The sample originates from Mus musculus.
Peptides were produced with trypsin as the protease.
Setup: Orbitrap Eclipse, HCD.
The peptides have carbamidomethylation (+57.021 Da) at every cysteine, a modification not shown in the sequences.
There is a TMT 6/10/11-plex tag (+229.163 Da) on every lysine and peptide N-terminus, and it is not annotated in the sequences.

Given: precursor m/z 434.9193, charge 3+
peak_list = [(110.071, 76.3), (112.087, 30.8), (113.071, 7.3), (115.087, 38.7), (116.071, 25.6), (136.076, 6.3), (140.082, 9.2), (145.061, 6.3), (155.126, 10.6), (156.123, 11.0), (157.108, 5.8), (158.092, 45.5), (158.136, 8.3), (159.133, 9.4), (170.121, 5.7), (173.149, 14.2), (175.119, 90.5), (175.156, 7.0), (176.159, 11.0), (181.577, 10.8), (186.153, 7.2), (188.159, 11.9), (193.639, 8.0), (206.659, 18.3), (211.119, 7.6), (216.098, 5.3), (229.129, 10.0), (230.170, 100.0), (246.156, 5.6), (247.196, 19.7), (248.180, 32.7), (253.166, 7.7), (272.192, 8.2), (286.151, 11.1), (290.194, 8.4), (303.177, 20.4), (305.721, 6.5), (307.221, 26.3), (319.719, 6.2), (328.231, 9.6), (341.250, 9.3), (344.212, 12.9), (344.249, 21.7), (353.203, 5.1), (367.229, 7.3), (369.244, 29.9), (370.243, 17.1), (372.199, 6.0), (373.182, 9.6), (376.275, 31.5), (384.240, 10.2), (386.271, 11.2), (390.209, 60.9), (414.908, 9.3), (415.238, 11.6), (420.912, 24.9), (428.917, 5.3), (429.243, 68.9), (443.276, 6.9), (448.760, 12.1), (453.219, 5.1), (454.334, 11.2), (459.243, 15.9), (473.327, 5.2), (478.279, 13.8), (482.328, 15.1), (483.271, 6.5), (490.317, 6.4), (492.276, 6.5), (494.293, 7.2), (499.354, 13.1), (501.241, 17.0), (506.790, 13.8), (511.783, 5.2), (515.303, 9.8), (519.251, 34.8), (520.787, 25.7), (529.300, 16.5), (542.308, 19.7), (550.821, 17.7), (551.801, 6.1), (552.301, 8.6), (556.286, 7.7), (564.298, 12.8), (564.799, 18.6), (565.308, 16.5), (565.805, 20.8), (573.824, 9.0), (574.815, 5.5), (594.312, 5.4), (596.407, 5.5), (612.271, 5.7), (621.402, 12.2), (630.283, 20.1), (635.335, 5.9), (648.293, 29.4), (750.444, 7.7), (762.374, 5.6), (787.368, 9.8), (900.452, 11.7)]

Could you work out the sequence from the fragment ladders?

Charge 3+ and m/z 434.9193 put the neutral mass of the precursor at 1301.736 Da.

The y series goes from the C-terminus, and its starting value is water plus a proton (19.018):
y1 175.119: +156.101 = R
y2 246.156: +71.037 = A
y3 303.177: +57.021 = G
y4 390.209: +87.032 = S
y5 519.251: +129.042 = E
y6 648.293: +129.042 = E
From the final y ion to the full peptide (MH+): 654.45 = a gap of unknown composition

Reading the b ions from the N-terminus, with a proton (1.007) as the start:
b1 386.271: +385.264 = R with the terminal +229.16
b2 499.354: +113.083 = L/I

Given the precursor mass, the b ion at 499.354 and the y ion at 648.293 break bonds that are 156.10 apart: R

Calculated mass 1301.737 Da; matched peptide RIREESGAR. The ladders do not distinguish L from I.

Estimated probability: 0.99
Matched peaks:
112.087	R-NH3 immonium
157.108	y1-H2O
158.092	y1-NH3
175.119	y1
193.639	b1++
216.098	internal-SGA
229.129	y2-NH3
230.170	intact tag
246.156	y2
286.151	y3-NH3
303.177	y3
319.719	b3-NH3++
328.231	b3++
372.199	y4-H2O
373.182	y4-NH3
384.240	b4-NH3++
386.271	b1
390.209	y4
428.917	p-H2O+++
429.243	p-NH3+++
448.760	b5-NH3++
459.243	y8++
482.328	b2-NH3
492.276	b6-NH3++
499.354	b2
501.241	y5-H2O
519.251	y5
520.787	b7-NH3++
529.300	b7++
630.283	y6-H2O
648.293	y6
787.368	y7-NH3
900.452	y8-NH3